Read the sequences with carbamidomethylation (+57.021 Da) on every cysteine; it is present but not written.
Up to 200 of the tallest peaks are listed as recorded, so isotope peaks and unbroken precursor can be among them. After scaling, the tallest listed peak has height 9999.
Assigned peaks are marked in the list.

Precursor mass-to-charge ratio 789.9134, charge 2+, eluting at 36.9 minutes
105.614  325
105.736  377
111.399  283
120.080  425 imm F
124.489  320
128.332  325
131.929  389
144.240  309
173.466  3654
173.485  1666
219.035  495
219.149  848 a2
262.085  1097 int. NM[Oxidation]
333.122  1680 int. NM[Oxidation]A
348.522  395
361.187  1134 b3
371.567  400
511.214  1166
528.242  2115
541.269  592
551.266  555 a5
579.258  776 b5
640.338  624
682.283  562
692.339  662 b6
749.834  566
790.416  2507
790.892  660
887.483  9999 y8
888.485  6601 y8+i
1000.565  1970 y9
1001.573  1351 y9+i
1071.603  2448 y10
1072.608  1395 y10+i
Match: FVNM[Oxidation]ALPNSELVTK, probable
Mods: oxidation on M4
Calculated mass: 1577.8123 Da
Precursor error: -0.1 ppm
Intensity explained: 64%
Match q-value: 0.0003
Protein match: Fatty acid synthase subunit beta (fas1, B6K5Y1)
Taxon: Schizosaccharomyces japonicus
Precursor neutral mass: 1577.812 Da

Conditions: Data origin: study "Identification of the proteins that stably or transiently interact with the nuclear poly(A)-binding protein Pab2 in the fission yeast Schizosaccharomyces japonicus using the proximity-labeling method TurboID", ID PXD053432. The sample derives from Schizosaccharomyces japonicus. Cells lysed in RIPA buffer; biotinylated proteins captured on streptavidin beads, trypsin-digested, desalted on SOLAµ plates; label-free nanoLC-MS/MS (Easy-nLC 1200, 60-min C18 gradient) on Orbitrap Fusion; MaxQuant search. Sample conditions: material: vegetative cells; genotype: Pab2-TurboID fusion; treatment: bait: Pab2-TurboID proximity labeling; extract: streptavidin enrichment of biotinylated proteins. Proteins were proteolysed with trypsin. The fragmentation method was HCD, and the measurements were made on Orbitrap Fusion.